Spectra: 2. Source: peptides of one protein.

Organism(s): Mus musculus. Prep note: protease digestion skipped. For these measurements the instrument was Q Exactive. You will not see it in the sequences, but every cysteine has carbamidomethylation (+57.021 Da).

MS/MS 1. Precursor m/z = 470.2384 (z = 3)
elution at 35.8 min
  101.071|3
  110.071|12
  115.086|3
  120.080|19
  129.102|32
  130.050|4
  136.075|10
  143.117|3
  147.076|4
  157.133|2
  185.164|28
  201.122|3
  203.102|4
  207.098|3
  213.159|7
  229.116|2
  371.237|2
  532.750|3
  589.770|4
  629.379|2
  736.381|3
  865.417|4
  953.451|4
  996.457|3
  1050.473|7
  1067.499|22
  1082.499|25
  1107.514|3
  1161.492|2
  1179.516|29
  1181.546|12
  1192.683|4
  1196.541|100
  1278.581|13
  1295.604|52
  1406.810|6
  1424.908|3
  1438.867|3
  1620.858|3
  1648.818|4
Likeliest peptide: IVEAMERFGSRN, 99%
Ions assigned:
y6	736.381
y7	865.417
y8	996.457
y9	1067.499
y10	1196.541
y11	1295.604
b2	213.159
y9-NH3	1050.473
y10-NH3	1179.516
y10-H2O(2+)	589.770
y11-NH3	1278.581
a2	185.164
VE-CO internal	201.122
VE internal	229.116
imm(F)	120.080

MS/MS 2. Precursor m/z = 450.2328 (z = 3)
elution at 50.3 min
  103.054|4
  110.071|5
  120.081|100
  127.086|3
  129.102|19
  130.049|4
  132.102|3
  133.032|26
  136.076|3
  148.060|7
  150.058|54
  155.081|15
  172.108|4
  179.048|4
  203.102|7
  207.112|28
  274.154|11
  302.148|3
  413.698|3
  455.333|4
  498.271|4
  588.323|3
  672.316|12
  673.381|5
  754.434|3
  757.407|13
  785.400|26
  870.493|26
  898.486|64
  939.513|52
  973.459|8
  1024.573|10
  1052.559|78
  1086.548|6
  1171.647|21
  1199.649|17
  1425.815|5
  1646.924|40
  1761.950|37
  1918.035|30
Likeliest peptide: GSSFHRIIPGFM, 99%
Ions assigned:
y1	150.058
b6	672.316
b7	785.400
b8	898.486
b9(2+)	498.271
b10	1052.559
a7	757.407
a8	870.493
PG-CO internal	127.086
PG internal	155.081
PGF internal	302.148
imm(H)	110.071
imm(F)	120.081

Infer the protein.
Peptidyl-prolyl cis-trans isomerase A (Ppia, P17742).

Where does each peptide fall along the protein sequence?
GSSFHRIIPGFM (50-61), IVEAMERFGSRN (138-149).

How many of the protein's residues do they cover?
Coverage: 24 of 164 residues, 15%.